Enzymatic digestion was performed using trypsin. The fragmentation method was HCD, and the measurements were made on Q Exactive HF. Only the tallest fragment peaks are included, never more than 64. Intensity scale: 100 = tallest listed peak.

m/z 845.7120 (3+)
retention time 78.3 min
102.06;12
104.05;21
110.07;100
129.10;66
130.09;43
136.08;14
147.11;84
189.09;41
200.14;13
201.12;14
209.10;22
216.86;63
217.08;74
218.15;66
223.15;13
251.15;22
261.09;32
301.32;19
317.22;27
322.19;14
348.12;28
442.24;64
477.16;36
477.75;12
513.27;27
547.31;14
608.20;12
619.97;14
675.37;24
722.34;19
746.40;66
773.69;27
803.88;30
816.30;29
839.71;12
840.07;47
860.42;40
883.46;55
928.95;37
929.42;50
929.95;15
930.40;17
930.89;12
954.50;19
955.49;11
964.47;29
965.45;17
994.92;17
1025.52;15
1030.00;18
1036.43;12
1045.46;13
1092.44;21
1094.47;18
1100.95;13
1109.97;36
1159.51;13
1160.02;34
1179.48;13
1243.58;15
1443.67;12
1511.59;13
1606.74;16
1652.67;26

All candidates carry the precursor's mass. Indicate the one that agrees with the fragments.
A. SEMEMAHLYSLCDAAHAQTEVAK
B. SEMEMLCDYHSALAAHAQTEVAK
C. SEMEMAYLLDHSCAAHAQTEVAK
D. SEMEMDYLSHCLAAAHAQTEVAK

SEMEMAHLYSLCDAAHAQTEVAK, candidate A. The matched b and y ions number 34 for A, 25 for B, 26 for C and 25 for D.

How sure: 99%
Annotation: 110.07 immonium H; 147.11 y1; 217.08 b2; 129.10 y1-H2O; 746.40 y7; 218.15 y2; 442.24 y8²⁺; 883.46 y8; 130.09 y1-NH3; 189.09 a2; 860.42 y16²⁺; 928.95 y17²⁺; 477.16 b4; 1109.97 b20²⁺; 1160.02 y21²⁺; 261.09 internal EM; 803.88 y15²⁺; 816.30 b7; 964.47 y18²⁺; 348.12 b3; 773.69 y21³⁺; 317.22 y3; 513.27 y10²⁺; 1652.67 b15; 675.37 y6; 251.15 internal HL; 209.10 internal AH; 104.05 immonium M; 1092.44 b9; 954.50 y9; 722.34 y14²⁺; 1030.00 y19²⁺; 994.92 b18²⁺; 1606.74 y15; 1025.52 y10; 1243.58 y12; 322.19 internal AHL; 547.31 y5; 201.12 y2-NH3; 136.08 immonium Y; 1179.48 b10; 200.14 y2-H2O; 1100.95 b20-H2O²⁺; 1159.51 b21²⁺; 223.15 internal HL-CO; 1036.43 b19-H2O²⁺; 477.75 y9²⁺; 930.89 b17²⁺; 1443.67 y14; 102.06 immonium E; 608.20 b5; 839.71 p-H2O³⁺